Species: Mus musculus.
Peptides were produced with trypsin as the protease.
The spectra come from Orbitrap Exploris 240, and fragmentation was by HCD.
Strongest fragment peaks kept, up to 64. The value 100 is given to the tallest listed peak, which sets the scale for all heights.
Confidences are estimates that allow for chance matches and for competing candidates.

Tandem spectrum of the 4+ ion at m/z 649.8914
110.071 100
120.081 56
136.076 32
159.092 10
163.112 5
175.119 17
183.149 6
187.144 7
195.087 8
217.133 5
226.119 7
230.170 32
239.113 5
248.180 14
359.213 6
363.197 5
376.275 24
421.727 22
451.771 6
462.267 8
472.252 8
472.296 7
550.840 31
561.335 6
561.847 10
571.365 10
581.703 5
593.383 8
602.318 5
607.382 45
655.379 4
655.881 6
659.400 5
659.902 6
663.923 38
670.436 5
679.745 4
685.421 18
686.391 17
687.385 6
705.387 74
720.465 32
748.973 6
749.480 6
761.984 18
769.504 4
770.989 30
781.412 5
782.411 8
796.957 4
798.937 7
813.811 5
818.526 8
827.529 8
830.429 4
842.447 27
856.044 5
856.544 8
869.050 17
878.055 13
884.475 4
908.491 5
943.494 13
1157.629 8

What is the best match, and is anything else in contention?
(tmt)-ELVDGK(tmt)LILTLTHGSVVSTR (99%)

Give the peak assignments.
175.12,y1 +R
363.20,y3 +ST
462.27,y4 +V
561.34,y5 +V
705.39,y7 +GS
842.45,y8 +H
421.73,y8++
943.49,y9 +T
472.25,y9++
1157.63,y11 +TL
359.21,b1 +(tmt)-E
472.30,b2 +L
571.37,b3 +V
686.39,b4 +D
550.84,b6++ +GK(tmt)
607.38,b7++ +L
663.92,b8++ +I
720.47,b9++ +L
770.99,b10++ +T
827.53,b11++ +L
878.06,b12++ +T
687.39,y7-H2O
761.98,b10-H2O++
818.53,b11-H2O++
869.05,b12-H2O++
195.09,HG internal
239.11,TH internal
110.07,Imm-H
230.17,tag ion